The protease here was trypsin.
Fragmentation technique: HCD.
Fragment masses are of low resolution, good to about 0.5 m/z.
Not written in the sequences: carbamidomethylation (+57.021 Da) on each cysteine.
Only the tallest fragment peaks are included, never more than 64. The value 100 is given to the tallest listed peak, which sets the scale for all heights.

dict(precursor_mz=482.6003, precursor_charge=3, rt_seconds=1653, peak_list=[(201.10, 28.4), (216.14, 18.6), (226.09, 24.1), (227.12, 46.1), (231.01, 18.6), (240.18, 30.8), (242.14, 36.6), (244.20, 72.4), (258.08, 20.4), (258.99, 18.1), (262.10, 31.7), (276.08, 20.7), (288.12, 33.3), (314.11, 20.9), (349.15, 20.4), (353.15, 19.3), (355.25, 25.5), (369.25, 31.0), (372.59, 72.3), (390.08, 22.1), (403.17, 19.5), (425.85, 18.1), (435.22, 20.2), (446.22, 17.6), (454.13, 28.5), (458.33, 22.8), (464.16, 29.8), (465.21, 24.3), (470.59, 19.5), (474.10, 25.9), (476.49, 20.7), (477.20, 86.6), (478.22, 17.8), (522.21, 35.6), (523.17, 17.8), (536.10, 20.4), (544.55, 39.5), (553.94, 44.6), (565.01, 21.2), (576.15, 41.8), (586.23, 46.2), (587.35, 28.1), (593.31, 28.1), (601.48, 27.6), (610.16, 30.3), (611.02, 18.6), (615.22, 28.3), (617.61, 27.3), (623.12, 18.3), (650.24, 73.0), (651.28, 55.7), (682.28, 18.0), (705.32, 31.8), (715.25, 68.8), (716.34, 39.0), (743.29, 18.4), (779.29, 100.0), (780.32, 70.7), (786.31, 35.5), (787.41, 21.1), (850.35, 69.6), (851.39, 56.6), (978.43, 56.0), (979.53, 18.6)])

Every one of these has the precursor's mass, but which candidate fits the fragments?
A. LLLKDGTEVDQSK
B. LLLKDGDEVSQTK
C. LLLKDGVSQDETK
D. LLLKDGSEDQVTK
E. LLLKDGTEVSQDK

Option E, LLLKDGTEVSQDK. b and y ions matched: 9 for A, 6 for B, 6 for C, 5 for D and 12 for E.

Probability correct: 0.99
Matched peaks: 262.10 (y2); 390.08 (y3); 477.20 (y4); 576.15 (y5); 705.32 (y6); 353.15 (y6(2+)); 978.43 (y9); 553.94 (y10(2+)); 610.16 (y11(2+)); 227.12 (b2); 593.31 (b11(2+)); 650.24 (b12(2+)); 478.22 (y4 iso1); 979.53 (y9 iso1)